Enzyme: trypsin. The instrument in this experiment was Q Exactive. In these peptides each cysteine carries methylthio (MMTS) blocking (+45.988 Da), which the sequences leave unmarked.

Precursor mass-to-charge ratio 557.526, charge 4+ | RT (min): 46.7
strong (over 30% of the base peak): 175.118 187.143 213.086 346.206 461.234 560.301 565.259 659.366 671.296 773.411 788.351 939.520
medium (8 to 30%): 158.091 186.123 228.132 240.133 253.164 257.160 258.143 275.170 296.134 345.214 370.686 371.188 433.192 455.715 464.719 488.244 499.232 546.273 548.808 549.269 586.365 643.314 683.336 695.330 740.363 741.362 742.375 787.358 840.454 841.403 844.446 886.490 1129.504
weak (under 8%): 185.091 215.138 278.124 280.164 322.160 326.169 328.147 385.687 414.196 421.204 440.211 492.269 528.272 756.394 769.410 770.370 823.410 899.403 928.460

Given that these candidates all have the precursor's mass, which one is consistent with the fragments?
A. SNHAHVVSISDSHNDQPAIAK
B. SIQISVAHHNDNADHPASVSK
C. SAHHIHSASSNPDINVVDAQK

It is C, SAHHIHSASSNPDINVVDAQK. The matched b and y ions number 0 for A, 0 for B and 19 for C.

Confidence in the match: firm, 99%
Labelled peaks: 275.17 = y2, 346.21 = y3, 461.23 = y4, 560.30 = y5, 659.37 = y6, 773.41 = y7, 886.49 = y8, 296.13 = b3, 433.19 = b4, 546.27 = b5, 683.34 = b6, 770.37 = b7, 385.69 = b7^2+, 841.40 = b8, 421.20 = b8^2+, 464.72 = b9^2+, 1129.50 = b11, 565.26 = b11^2+, 671.30 = b13^2+, 257.16 = y2-H2O, 258.14 = y2-NH3, 756.39 = y7-NH3, 278.12 = b3-H2O, 528.27 = b5-H2O, 455.72 = b9-H2O^2+, 499.23 = b10-H2O^2+, 742.38 = a7, 185.09 = internal PD-CO, 213.09 = internal PD, 228.13 = internal IN, 326.17 = internal PDI, 414.20 = internal VDAQ, 440.21 = internal NPDI